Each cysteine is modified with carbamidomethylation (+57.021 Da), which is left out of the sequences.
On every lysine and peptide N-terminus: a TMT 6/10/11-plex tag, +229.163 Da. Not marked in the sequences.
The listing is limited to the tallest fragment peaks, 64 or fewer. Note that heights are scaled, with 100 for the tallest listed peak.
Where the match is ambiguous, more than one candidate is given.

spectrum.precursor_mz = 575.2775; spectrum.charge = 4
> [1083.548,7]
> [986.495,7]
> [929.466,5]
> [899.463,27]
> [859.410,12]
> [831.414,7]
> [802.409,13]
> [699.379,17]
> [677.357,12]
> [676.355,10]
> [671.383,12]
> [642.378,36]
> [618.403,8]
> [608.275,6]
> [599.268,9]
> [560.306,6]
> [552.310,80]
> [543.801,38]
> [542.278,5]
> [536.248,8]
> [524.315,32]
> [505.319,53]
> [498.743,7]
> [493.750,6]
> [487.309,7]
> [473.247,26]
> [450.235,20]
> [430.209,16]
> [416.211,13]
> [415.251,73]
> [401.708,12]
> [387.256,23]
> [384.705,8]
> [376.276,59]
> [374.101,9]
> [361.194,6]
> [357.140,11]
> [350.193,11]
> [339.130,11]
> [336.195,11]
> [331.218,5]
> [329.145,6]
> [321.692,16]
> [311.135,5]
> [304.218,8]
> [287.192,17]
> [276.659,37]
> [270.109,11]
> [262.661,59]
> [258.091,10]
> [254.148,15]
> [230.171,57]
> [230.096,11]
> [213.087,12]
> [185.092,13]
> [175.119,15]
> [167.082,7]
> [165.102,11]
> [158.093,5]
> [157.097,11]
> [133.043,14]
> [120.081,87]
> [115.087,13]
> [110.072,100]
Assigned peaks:
* 376.28 = y1
* 505.32 = y2
* 642.38 = y3
* 321.69 = y3^2
* 802.41 = y4
* 401.71 = y4^2
* 899.46 = y5
* 450.24 = y5^2
* 986.50 = y6
* 493.75 = y6^2
* 1083.55 = y7
* 542.28 = y7^2
* 287.19 = b1
* 415.25 = b2
* 552.31 = b3
* 276.66 = b3^2
* 699.38 = b4
* 350.19 = b4^2
* 859.41 = b5
* 430.21 = b5^2
* 536.25 = b7^2
* 608.28 = b9^2
* 487.31 = y2-H2O
* 599.27 = b9-H2O^2
* 387.26 = a2
* 524.32 = a3
* 671.38 = a4
* 831.41 = a5
* 157.10 = internal SP-CO
* 167.08 = internal SP-H2O
* 185.09 = internal SP
* 213.09 = internal PD
* 230.10 = internal CP-CO
* 258.09 = internal CP
* 270.11 = internal PDG
* 329.15 = internal GSPS
* 357.14 = internal PDGS
* 110.07 = imm H
* 120.08 = imm F
* 133.04 = imm C(cam)
* 230.17 = cleaved tag
Potential peptides:
1) GQHFCPDGSPSPCHEK	0.99
Mass error: +3.7 ppm | Neutral mass: 2297.081 Da | Residues the ladder does not order: P6-D7, G8-S9

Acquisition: The sample was obtained from Mus musculus. Sample details: material: skeletal muscle. Proteolytic enzyme: trypsin. Acquisition instrument: Q Exactive HF.